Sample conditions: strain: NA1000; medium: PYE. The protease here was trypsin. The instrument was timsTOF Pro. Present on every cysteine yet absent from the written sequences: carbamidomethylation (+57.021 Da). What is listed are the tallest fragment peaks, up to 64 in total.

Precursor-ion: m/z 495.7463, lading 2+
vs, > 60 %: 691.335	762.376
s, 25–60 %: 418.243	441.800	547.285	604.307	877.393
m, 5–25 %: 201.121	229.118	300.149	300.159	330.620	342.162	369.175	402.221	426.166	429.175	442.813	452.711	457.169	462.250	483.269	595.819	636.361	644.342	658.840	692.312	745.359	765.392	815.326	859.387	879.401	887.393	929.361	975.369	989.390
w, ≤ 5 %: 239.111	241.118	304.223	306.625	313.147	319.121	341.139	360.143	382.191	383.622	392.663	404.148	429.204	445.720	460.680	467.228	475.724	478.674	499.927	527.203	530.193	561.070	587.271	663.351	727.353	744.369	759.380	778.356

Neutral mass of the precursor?
989.478 Da; that is (m/z − 1.00728) times 2.

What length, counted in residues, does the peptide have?
Length: 10 residues.

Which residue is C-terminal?
The residue is arginine (R).

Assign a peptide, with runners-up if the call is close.
LDASGETAAR (99%)

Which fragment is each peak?
m/z 201.121: a2
m/z 229.118: b2
m/z 300.159: b3
m/z 369.175: b4-H2O
m/z 418.243: y4
m/z 547.285: y5
m/z 587.271: y6-NH3
m/z 604.307: y6
m/z 691.335: y7
m/z 744.369: y8-H2O
m/z 745.359: y8-NH3
m/z 762.376: y8
m/z 859.387: y9-H2O
m/z 877.393: y9

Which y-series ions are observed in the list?
y4, y5, y6, y7, y8 and y9.

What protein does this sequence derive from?
DNA mismatch repair protein MutS (mutS, Q9AC54), residues 640 to 649.

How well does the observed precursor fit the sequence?
The m/z should be 495.7462 in theory, so the error is +0.3 ppm.